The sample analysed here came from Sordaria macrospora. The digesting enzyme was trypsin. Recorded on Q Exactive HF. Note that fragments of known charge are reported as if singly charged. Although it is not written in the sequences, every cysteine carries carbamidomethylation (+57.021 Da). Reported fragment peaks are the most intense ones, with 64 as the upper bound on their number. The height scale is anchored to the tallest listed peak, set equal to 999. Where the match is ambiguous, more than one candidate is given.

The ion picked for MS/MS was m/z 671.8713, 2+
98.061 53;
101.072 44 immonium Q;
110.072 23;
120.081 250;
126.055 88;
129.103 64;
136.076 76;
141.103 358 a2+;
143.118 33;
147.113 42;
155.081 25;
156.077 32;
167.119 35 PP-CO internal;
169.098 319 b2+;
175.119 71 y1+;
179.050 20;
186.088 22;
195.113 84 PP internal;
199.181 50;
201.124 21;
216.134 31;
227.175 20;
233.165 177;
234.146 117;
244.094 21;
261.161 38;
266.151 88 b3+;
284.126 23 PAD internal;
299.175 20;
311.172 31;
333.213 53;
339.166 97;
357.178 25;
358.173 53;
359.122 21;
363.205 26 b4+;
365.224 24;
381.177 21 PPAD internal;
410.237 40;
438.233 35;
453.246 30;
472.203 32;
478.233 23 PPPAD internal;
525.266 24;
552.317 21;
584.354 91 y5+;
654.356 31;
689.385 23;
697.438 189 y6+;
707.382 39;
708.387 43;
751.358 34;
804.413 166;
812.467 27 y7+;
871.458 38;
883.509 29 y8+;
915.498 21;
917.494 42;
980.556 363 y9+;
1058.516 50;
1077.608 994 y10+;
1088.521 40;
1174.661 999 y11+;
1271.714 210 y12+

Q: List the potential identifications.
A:
1. APPPPADLPLAQR 90%

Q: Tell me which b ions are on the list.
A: b2, b3 and b4.

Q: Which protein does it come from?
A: Nucleoporin POM33 (SMACR_00774, A0A8S8ZVA8), residues 2 to 14.

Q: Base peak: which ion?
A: The peak at m/z 1174.661 belongs to y11+, i.e. the last 11 residues (PPPADLPLAQR), charge 1+.